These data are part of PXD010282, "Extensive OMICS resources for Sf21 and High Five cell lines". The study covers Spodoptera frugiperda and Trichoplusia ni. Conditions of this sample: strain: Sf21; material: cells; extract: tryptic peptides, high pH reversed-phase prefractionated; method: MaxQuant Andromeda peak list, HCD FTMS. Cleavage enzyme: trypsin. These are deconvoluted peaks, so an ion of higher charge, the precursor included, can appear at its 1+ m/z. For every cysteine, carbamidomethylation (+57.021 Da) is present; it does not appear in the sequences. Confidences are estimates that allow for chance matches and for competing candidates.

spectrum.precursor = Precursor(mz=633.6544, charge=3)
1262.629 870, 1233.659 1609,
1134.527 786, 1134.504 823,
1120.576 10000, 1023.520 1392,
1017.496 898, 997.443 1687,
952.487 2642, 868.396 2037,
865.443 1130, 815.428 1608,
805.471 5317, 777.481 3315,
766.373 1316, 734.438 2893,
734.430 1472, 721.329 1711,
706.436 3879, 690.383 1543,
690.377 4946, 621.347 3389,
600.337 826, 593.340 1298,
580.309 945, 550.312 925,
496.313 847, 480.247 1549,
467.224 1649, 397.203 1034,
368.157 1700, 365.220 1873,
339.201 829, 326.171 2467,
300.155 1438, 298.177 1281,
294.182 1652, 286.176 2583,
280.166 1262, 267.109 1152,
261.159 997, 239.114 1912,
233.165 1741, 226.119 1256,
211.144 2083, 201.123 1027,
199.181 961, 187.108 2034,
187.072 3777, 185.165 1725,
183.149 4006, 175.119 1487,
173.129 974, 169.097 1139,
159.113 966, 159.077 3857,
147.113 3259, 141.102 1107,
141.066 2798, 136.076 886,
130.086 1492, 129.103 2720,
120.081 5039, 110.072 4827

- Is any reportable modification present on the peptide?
  The answer is no.

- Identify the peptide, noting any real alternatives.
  {"GEIVTHEVQESPLDAFK": "very strong, 99%"}

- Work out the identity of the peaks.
  147.113 y1, 294.182 y2, 365.220 y3, 480.247 y4, 690.383 y6, 1262.629 y11, 187.072 b2, 300.155 b3, 766.373 b7, 865.443 b8, 129.103 y1-H2O, 130.086 y1-NH3, 1017.496 y9-NH3, 159.077 a2, 280.166 internal SPL-H2O, 298.177 internal SPL, 326.171 internal PLD, 368.157 internal THE, 467.224 internal VTHE, 110.072 imm. H, 120.081 imm. F

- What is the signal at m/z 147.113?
  At m/z 147.113: y1, corresponding to the last residue (K), charge 1+.

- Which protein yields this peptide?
  UNC93-like protein MFSD11 (LOC118264242, A0A9R0CXH2, Spodoptera frugiperda), residues 203 to 219; the same sequence is also encoded elsewhere (other genes: 1).

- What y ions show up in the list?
  y1, y2, y3, y4, y6 and y11.

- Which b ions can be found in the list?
  b2, b3, b7 and b8.